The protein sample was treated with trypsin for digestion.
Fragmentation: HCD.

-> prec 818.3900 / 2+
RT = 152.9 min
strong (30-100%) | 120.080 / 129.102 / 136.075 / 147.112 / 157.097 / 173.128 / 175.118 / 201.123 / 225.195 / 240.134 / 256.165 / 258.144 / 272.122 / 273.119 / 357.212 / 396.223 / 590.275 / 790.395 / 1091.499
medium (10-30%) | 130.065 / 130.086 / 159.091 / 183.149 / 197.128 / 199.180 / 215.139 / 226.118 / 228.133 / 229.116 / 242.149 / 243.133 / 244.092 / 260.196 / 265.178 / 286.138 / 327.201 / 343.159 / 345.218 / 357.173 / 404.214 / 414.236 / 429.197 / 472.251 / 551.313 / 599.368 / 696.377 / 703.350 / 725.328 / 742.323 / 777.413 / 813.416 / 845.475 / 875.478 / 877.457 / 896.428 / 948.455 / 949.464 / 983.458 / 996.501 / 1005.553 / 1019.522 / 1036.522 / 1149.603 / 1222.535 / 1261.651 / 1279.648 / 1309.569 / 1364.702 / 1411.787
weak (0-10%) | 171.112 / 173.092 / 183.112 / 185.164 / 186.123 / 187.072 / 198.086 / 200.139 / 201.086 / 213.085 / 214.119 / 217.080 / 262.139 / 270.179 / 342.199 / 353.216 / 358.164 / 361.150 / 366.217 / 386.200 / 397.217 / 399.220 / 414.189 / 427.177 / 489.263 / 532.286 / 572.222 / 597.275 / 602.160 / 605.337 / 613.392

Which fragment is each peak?
ion	m/z
a1	129.102
b1	157.097
y2-NH3	258.144
b2	256.165
y1	147.112
b4-H2O	396.223
y7	790.395
y9	1091.499
y5	590.275
y1-NH3	130.086
y10	1222.535
y11	1309.569
b3	327.201
b4	414.236
int LGEE	429.197
imm(W)	159.091
y3	404.214
y3-H2O	386.200

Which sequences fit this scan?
{"[+43.0058]-IVASMWDSLGEEQK": "90%"}

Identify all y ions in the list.
y1, y3, y5, y7, y9, y10 and y11.

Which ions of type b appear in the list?
b1, b2, b3 and b4.

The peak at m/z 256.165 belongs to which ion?
m/z 256.165 corresponds to b2, i.e. the first 2 residues (IV), charge 1+.

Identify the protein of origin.
TOX high mobility group box family member 2 (TOX2, Q96NM4), residues 288 to 301; it is shared, with other genes numbering 2.